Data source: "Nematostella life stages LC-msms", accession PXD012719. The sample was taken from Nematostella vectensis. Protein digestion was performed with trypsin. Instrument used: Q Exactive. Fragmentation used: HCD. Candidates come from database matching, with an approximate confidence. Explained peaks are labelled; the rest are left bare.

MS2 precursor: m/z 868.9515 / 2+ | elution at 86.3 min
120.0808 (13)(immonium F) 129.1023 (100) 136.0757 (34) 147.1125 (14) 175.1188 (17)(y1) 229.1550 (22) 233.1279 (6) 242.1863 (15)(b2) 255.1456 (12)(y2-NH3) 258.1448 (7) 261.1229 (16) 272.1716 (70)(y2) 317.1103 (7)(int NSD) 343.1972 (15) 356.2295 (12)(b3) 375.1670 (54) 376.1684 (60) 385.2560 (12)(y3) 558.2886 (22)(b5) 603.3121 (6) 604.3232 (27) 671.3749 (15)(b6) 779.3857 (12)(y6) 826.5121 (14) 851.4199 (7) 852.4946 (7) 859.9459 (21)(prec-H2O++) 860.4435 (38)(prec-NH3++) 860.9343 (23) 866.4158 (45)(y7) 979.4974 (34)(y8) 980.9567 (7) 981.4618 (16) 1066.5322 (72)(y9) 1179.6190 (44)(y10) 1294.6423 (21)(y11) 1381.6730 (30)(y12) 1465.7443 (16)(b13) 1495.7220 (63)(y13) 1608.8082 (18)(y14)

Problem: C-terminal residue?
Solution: It is arginine (R).

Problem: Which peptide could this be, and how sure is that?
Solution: KLNSDLSLSC[+57.0215]SFIPR
Estimated probability: 99%